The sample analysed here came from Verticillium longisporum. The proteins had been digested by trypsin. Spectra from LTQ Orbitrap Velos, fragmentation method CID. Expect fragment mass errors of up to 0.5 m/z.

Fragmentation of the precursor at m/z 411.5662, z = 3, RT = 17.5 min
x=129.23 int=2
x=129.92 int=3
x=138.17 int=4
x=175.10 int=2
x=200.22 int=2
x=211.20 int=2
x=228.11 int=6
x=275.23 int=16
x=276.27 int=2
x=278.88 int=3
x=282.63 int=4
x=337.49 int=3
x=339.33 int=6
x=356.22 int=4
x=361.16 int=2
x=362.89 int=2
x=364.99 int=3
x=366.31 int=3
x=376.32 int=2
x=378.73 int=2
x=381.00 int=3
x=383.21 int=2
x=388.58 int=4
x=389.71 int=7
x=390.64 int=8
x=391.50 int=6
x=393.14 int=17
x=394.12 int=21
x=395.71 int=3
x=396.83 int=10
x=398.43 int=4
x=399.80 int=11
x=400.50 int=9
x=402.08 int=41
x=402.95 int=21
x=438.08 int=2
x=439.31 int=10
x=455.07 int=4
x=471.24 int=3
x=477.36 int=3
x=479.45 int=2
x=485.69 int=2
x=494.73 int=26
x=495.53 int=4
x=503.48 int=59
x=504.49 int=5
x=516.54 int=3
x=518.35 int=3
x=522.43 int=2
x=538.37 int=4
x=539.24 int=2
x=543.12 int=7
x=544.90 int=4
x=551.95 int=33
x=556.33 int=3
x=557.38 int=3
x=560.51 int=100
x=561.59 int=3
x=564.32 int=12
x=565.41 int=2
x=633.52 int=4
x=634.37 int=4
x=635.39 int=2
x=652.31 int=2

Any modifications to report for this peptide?
No modifications to list.

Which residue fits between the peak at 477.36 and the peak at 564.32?
Gap: 86.96 | Match: serine (S) | Residue mass: 87.03

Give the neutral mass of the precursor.
1231.677 Da, the result of (m/z minus 1.00728) times 3.

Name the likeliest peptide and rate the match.
INQVTLSSDKK 99%

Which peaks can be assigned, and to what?
228.11 b2 | 275.23 y2 | 282.63 y5^2 | 356.22 b3 | 389.71 y7^2 | 439.31 y8^2 | 477.36 y4 | 503.48 y9^2 | 556.33 b5 | 560.51 y10^2 | 564.32 y5 | 565.41 y5 iso1

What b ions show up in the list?
b2, b3 and b5.